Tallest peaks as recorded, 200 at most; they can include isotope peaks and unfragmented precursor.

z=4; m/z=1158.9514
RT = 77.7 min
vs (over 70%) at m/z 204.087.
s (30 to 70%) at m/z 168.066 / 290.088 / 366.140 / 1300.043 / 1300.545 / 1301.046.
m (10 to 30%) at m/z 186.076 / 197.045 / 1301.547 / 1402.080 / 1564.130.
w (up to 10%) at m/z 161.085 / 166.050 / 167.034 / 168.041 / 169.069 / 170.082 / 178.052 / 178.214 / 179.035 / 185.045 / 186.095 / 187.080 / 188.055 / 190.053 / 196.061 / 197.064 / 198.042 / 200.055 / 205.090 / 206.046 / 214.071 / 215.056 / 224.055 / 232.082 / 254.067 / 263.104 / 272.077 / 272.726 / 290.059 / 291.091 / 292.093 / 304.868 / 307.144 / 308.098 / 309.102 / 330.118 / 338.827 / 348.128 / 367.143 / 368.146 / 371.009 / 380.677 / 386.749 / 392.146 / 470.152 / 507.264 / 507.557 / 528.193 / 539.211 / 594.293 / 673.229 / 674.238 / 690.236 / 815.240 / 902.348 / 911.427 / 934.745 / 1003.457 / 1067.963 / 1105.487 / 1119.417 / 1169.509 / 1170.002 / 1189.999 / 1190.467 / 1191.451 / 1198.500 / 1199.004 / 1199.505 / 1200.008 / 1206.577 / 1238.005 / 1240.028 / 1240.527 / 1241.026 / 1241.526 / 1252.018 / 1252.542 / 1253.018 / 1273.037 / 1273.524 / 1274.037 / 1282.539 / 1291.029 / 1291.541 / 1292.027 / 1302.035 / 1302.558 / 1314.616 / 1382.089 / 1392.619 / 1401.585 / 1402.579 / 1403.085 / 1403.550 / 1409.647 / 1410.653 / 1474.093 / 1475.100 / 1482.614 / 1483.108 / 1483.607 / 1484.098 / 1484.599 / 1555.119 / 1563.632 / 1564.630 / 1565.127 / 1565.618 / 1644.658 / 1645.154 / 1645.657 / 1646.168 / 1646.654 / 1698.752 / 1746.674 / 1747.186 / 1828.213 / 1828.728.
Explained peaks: HexNAc oxonium = 204.087, HexHexNAc oxonium = 366.140, NeuGc-H2O oxonium = 290.088, Y1^2+ iso1 = 1300.545, HexNAc-2H2O oxonium = 168.066, Y1^2+ iso2 = 1301.046, Y1^2+ = 1300.043, HexNAc-H2O oxonium = 186.076, Y1^2+ iso3 = 1301.547, Y4^2+ iso1 = 1564.130, Y2^2+ iso1 = 1402.080, Y3^2+ iso1 = 1483.108, Y4^2+ iso2 = 1564.630, Y2^2+ iso2 = 1402.579, Y0^2+ iso1 = 1199.004, NeuGc oxonium = 308.098, Y3^2+ iso2 = 1483.607, HexHexNAc oxonium iso1 = 367.143, HexNAc oxonium iso1 = 205.090, Y4^2+ = 1563.632, Y2^2+ = 1401.585, Y0^2+ = 1198.500, Y4^2+ iso3 = 1565.127, Y0^2+ iso2 = 1199.505, Y3^2+ = 1482.614, NeuGc-H2O oxonium iso1 = 291.091, Y2^2+ iso3 = 1403.085, Y5^2+ iso2 = 1645.657, Hex2HexNAc oxonium = 528.193, Y3^2+ iso3 = 1484.098, b10 = 1190.467, Y5^2+ iso1 = 1645.154, HexNAc-2H2O oxonium iso1 = 169.069, Y5^2+ iso3 = 1646.168, Y0^2+ iso3 = 1200.008, y2 = 307.144, b3 = 392.146, Y5^2+ = 1644.658, b4 = 539.211, NeuGc-H2O oxonium iso2 = 292.093, HexHexNAc oxonium iso2 = 368.146, b2 = 263.104, y11 = 1206.577, y4 = 507.264, b7 = 902.348, NeuGc oxonium iso1 = 309.102, Y2^3+ = 934.745, b9 = 1119.417, HexNAc-H2O oxonium iso1 = 187.080
First choice: FDEFFSEGC(+57.02)APGSEKN(+2236.76)SSLC(+57.02)K (0.90)
Modified residues: carbamidomethylation on C9, an N-glycan of composition HexNAc4Hex5NeuGc2 on N16 and carbamidomethylation on C20
Elemental formula: C186H286N32O100S2
Precursor error: +1.0 ppm
Matched intensity: 79%
Cleavages seen: 8 of 20
Precursor neutral mass: 4631.776 Da

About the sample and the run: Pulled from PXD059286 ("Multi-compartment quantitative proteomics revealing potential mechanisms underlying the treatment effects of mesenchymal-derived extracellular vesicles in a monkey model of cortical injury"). The sample is from Macaca mulatta. Conditions of this sample: material: depleted plasma; health: cortical injury of primary motor cortex; time: 14 days after injury (before second infusion). Protease for the digest: trypsin. Instrument = Orbitrap Fusion Lumos; fragmentation = HCD.